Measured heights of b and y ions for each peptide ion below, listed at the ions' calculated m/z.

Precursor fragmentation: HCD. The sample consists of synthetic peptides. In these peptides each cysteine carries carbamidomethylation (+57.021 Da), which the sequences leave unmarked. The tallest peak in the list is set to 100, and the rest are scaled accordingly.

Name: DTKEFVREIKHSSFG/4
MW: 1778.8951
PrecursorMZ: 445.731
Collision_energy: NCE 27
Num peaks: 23
217.082 14 b2+
223.108 36 y2+
310.140 1 y3+
311.148 2 b5++
387.212 8 y10+++
388.208 8 y7++
436.235 8 y11+++
438.732 3 b7++
461.917 6 b11+++
474.219 5 b4+
479.249 8 y12+++
490.928 20 b12+++
503.254 15 b8++
519.939 96 b13+++
521.947 46 y13+++
555.630 10 y14+++
559.796 2 b9++
568.962 100 b14+++
580.315 4 y10++
623.843 3 b10++
653.849 7 y11++
718.370 9 y12++
735.889 6 b12++

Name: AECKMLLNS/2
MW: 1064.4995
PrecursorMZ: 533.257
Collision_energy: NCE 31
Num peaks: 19
106.050 25 y1+
201.087 89 b2+
220.093 85 y2+
333.177 11 y3+
361.118 29 b3+
367.172 4 b6++
423.714 4 b7++
433.217 1 y7++
446.261 2 y4+
480.736 3 b8++
489.213 17 b4+
577.301 3 y5+
620.253 37 b5+
705.396 20 y6+
733.337 100 b6+
846.421 69 b7+
865.427 57 y7+
960.464 6 b8+
994.470 1 y8+

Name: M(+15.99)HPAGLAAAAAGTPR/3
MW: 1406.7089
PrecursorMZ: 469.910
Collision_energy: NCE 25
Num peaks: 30
175.119 3 y1+
227.099 1 b4++
251.143 2 y5++
272.172 6 y2+
285.102 4 b2+
286.661 7 y6++
312.152 1 b6++
322.180 4 y7++
347.671 18 b7++
357.698 2 y8++
373.219 7 y3+
383.189 66 b8++
418.708 90 b9++
430.241 100 y4+
453.191 1 b4+
454.226 39 b10++
489.745 4 b11++
501.278 89 y5+
510.213 3 b5+
518.256 1 b12++
562.315 1 y13++
572.315 62 y6+
623.297 16 b6+
643.352 23 y7+
694.334 42 b7+
714.389 8 y8+
765.371 56 b8+
785.426 1 y9+
836.408 32 b9+
907.445 7 b10+

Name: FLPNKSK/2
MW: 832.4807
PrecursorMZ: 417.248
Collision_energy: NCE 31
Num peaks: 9
147.113 9 y1+
234.145 4 y2+
261.160 10 b2+
287.171 32 y5++
343.713 2 y6++
362.240 11 y3+
476.283 11 y4+
573.336 100 y5+
686.420 3 y6+

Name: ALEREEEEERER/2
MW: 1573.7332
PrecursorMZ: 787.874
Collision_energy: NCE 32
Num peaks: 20
175.119 100 y1+
304.162 17 y2+
460.263 13 y3+
470.272 9 b4+
553.241 4 y8++
589.305 14 y4+
599.315 12 b5+
631.292 26 y9++
636.297 8 b10++
695.813 7 y10++
700.818 21 b11++
718.348 10 y5+
728.357 15 b6+
847.390 9 y6+
857.400 19 b7+
986.443 21 b8+
1105.476 6 y8+
1115.485 15 b9+
1271.586 21 b10+
1400.629 20 b11+

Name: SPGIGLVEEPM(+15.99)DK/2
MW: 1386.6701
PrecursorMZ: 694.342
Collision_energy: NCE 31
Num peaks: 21
147.113 7 y1+
185.092 27 b2+
242.114 100 b3+
262.140 7 y2+
355.198 23 b4+
409.175 3 y3+
412.219 11 b5+
432.194 1 y7++
506.228 91 y4+
525.303 13 b6+
624.372 7 b7+
635.271 18 y5+
650.826 25 y12++
753.414 4 b8+
764.313 30 y6+
863.382 38 y7+
882.457 6 b9+
976.466 14 y8+
1033.487 85 y9+
1146.571 8 y10+
1203.593 20 y11+

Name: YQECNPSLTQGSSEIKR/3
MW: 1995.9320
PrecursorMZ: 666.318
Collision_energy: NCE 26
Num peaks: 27
175.119 7 y1+
292.129 36 b2+
303.214 2 y2+
360.206 1 y6++
388.717 3 y7++
421.172 6 b3+
452.746 6 y8++
503.270 12 y9++
559.812 5 y10++
581.202 3 b4+
603.328 3 y11++
632.373 5 y5+
651.854 45 y12++
695.245 8 b5+
708.876 17 y13++
719.405 5 y6+
776.426 31 y7+
788.891 33 y14++
853.412 100 y15++
879.330 6 b7+
904.485 12 y8+
917.442 6 y16++
992.414 4 b8+
1005.532 17 y9+
1118.616 3 y10+
1205.648 2 y11+
1302.701 6 y12+

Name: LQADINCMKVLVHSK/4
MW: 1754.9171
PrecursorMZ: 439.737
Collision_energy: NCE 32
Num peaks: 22
147.113 51 y1+
186.106 4 y3++
234.145 40 y2+
242.150 40 b2+
313.187 5 b3+
371.204 47 y3+
405.763 9 y7++
428.214 9 b4+
443.577 4 y11+++
470.272 29 y4+
471.284 11 y8++
537.278 9 b14+++
541.298 3 b5+
551.299 28 y9++
583.356 34 y5+
608.320 100 y10++
664.862 47 y11++
682.425 30 y6+
722.376 45 y12++
810.520 20 y7+
941.560 13 y8+
1101.591 5 y9+

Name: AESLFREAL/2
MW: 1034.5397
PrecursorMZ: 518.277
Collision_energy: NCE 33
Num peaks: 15
132.102 8 y1+
201.087 32 b2+
203.139 3 y2+
288.119 9 b3+
374.721 1 y6++
401.203 1 b4+
417.211 1 b7++
488.283 10 y4+
635.351 47 y5+
704.373 7 b6+
748.435 19 y6+
833.415 5 b7+
835.467 100 y7+
904.452 4 b8+
964.510 4 y8+

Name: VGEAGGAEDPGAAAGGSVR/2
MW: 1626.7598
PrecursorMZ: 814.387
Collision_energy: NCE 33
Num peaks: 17
157.097 9 b2+
175.119 9 y1+
286.140 16 b3+
357.177 6 b4+
421.728 6 y10++
475.262 10 y5+
546.299 10 y6+
617.337 7 y7+
671.299 5 b8+
745.395 5 y9+
764.853 6 y18++
842.448 100 y10+
957.475 18 y11+
1086.517 13 y12+
1157.555 8 y13+
1214.576 10 y14+
1271.597 20 y15+

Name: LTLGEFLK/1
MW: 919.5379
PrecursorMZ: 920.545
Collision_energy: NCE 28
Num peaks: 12
147.113 11 y1+
215.139 11 b2+
260.197 19 y2+
385.245 11 b4+
407.265 100 y3+
514.287 34 b5+
536.308 19 y4+
593.329 64 y5+
661.356 55 b6+
706.413 67 y6+
774.440 24 b7+
807.461 21 y7+

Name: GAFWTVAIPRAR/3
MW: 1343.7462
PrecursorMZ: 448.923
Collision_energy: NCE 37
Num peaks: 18
129.066 9 b2+
175.119 16 y1+
246.156 5 y2+
250.159 12 y4++
276.134 3 b3+
306.701 8 y5++
342.219 17 y6++
391.753 32 y7++
402.257 1 y3+
442.277 100 y8++
462.214 1 b4+
499.310 35 y4+
535.317 49 y9++
608.851 8 y10++
612.394 7 y5+
683.431 25 y6+
782.500 9 y7+
883.547 9 y8+

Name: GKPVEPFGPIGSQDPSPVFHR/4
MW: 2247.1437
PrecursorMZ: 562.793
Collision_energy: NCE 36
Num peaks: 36
175.119 20 y1+
186.124 17 b2+
230.127 1 y3++
256.147 1 b5++
283.176 4 b3+
304.674 3 b6++
312.178 12 y2+
328.187 33 y5++
371.703 4 y6++
378.208 1 b7++
382.245 3 b4+
406.719 2 b8++
420.230 15 y7++
455.245 3 b9++
459.246 40 y3+
477.743 3 y8++
511.287 15 b5+
541.773 1 y9++
558.315 14 y4+
585.289 2 y10++
608.340 5 b6+
613.799 9 y11++
655.367 81 y5+
670.341 4 y12++
718.868 5 y13++
742.399 18 y6+
747.378 3 y14++
755.409 5 b7+
812.430 22 b8+
839.452 100 y7+
954.479 12 y8+
1022.567 2 b10+
1079.588 1 b11+
1082.538 2 y9+
1169.570 3 y10+
1226.591 9 y11+

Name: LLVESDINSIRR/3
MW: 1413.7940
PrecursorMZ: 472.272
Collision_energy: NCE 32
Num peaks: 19
175.119 7 y1+
227.175 14 b2+
266.172 1 y4++
323.193 1 y5++
326.244 1 b3+
331.220 1 y2+
379.735 26 y6++
437.249 3 y7++
444.304 1 y3+
480.765 22 y8++
531.336 1 y4+
545.286 33 y9++
594.820 100 y10++
645.379 2 y5+
651.362 23 y11++
758.463 1 y6+
873.490 1 y7+
960.522 1 y8+
1089.565 1 y9+